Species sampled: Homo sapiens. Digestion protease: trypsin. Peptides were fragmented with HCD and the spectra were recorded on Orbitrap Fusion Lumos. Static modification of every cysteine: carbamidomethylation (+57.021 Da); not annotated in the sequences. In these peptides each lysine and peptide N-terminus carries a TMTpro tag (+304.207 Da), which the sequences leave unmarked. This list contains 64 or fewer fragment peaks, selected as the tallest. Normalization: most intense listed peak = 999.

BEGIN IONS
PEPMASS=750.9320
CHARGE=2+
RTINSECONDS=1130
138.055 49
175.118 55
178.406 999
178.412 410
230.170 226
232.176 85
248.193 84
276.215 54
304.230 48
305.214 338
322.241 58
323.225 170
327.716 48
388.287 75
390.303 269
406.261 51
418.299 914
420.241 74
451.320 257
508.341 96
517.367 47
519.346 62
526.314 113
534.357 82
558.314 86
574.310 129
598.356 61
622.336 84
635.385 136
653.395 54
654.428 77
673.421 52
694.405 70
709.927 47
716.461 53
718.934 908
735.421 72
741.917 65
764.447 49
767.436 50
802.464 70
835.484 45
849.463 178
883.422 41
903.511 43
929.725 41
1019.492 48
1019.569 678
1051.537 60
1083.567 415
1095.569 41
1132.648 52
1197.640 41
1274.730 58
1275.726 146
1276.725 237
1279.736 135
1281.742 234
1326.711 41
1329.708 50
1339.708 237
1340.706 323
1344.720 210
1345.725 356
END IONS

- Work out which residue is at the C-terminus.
  Lysine, i.e. K.

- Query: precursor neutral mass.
  First m/z − 1.00728, then × 2: 1499.849 Da.

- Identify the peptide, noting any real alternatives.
  1. LPSAETM[Oxidation]K, 0.98

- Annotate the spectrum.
  whole tag (305.21), a1+ (390.30), b1+ (418.30), y1+ (451.32), y2-CH4SO+ (534.36), y2+ (598.36), b4+ (673.42), p-CH4SO++ (718.93), y4-CH4SO+ (764.45), b5+ (802.46), y5-CH4SO+ (835.48), b6+ (903.51), y7-CH4SO+ (1019.57), y7+ (1083.57)

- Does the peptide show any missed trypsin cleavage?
  No site was missed.

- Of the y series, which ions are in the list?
  y1, y2 and y7.

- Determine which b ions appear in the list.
  b1, b4, b5 and b6.

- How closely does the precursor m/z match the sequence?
  Referenced to the computed m/z of 750.9330, the error is -1.3 ppm.